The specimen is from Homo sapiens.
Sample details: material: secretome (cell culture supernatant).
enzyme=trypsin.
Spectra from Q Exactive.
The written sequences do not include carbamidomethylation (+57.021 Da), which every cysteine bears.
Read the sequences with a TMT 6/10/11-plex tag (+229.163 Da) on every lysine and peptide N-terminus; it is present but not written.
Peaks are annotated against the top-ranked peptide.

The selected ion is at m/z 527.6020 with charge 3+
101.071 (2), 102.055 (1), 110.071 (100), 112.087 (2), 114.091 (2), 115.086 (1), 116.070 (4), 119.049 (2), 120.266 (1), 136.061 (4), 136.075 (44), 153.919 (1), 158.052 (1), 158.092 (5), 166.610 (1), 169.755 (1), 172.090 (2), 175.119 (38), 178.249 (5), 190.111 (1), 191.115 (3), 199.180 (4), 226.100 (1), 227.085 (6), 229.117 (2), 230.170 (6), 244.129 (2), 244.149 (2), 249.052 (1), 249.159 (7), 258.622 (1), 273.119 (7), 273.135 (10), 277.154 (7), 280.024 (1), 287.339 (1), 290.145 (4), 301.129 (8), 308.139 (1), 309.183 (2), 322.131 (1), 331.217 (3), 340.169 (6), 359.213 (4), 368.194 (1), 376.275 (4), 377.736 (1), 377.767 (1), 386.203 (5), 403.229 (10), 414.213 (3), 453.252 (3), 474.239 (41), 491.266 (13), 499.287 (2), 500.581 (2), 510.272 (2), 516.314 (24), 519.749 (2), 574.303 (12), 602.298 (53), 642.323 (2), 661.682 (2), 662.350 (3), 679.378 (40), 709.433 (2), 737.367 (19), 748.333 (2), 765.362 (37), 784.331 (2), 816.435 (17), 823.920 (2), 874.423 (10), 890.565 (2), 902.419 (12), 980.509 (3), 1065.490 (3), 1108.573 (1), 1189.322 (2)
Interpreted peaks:
175.119 y1
290.145 y2
403.229 y3
516.314 y4
679.378 y5
816.435 y6
359.213 b1
474.239 b2
602.298 b3
765.362 b4
902.419 b5
1065.490 b6
158.092 y1-17
273.119 y2-17
386.203 y3-17
499.287 y4-17
662.350 y5-17
748.333 b4-17
331.217 a1
574.303 a3
737.367 a4
874.423 a5
229.117 int LD
249.159 int YL-28
273.135 int YH-28
277.154 int YL
301.129 int YH
414.213 int HYL
101.071 immonium Q
102.055 immonium E
110.071 immonium H
112.087 immonium R-17
136.075 immonium Y
230.170 intact tag
What it could be:
- EDQYHYLLDR 0.99
Modified residues: only the fixed ones | Elemental formula: C68[13C]4H106N17[15N]O22 | Monoisotopic mass: 1579.7834 Da | Intensity explained: 84% | Backbone bonds with an ion: 9 of 9 | From protein: Plasma serine protease inhibitor (SERPINA5, P05154) | Organism: Homo sapiens